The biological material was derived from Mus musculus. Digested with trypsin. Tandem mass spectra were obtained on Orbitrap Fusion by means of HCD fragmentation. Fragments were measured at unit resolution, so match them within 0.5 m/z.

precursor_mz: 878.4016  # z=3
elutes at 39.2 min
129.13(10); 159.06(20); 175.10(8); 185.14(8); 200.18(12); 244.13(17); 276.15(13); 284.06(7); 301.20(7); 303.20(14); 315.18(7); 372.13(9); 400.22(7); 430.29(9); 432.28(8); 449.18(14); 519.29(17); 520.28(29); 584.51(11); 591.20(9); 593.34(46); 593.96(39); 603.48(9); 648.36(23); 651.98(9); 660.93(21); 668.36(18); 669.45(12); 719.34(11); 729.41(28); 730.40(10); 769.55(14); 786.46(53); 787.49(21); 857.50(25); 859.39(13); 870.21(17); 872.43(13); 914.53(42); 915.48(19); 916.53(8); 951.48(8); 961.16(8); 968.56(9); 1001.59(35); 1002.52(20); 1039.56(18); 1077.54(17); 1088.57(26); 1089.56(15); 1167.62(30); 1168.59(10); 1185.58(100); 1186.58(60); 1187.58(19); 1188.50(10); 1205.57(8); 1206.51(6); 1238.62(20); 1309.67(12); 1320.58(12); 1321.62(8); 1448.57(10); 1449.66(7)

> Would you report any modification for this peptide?
No modification to report.

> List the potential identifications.
WNEKGEDFAQDQPSSGAGPLSEGAR
Est. probability: 99%
Close rivals: none

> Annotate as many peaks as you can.
159.06: Imm-W; 175.10: y1; 284.06: b2-NH3; 301.20: b2; 303.20: y3; 430.29: b3 or b7++; 432.28: y4; 519.29: y5; 584.51: y13-H2O++; 593.34: y13++; 603.48: b10++; 648.36: y14-H2O++; 660.93: b11++; 729.41: y7; 730.40: y7 M+1; 786.46: y8; 787.49: y8 M+1; 857.50: y9; 859.39: b7; 872.43: parent-H2O+++; 914.53: y10; 915.48: y10 M+1; 1001.59: y11; 1002.52: y11 M+1; 1077.54: b9; 1088.57: y12; 1089.56: y12 M+1; 1185.58: y13; 1186.58: y13 M+1; 1205.57: b10; 1206.51: b10 M+1; 1320.58: b11; 1321.62: b11 M+1; 1448.57: b12; 1449.66: b12 M+1

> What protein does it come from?
ATP-dependent DNA helicase Q4 (Recql4, Q75NR7), residues 269 to 293.

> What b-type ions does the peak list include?
b2, b7, b9, b10, b11 and b12.